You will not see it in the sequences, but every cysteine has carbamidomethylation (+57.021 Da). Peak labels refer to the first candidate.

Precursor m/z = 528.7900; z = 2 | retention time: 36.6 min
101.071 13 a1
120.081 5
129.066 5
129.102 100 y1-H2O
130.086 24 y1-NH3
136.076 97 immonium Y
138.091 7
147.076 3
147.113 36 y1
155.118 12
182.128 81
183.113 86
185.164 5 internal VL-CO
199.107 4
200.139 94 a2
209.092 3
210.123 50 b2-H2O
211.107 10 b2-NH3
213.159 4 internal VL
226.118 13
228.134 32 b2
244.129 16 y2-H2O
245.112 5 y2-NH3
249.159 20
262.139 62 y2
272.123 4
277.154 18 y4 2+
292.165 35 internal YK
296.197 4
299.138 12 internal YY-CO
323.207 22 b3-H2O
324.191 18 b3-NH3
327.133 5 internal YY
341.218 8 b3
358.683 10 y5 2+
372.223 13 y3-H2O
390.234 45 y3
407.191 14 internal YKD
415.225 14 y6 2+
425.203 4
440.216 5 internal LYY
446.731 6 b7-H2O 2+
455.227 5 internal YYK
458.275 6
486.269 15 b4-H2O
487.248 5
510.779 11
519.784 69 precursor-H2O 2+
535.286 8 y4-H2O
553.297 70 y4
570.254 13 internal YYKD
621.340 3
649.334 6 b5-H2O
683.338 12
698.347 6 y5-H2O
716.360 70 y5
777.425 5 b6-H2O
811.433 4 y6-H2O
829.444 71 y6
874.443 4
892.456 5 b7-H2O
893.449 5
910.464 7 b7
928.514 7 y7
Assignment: QVLYYKDK
Estimated probability: 99%
Alternative assignments: none close
Elemental formula: C50H77N11O14; Error: +0.3 ppm; Explained intensity: 79%; Cleavages seen: 7 of 7; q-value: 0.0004; Species: Equus caballus; Precursor neutral mass: 1055.565 Da; Stretches of unproven order: none

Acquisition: The sample is from Equus caballus. The sample: material: pregnant mare serum gonadotropin product; product: company D. The proteins underwent trypsin digestion. The instrument in this experiment was Q Exactive.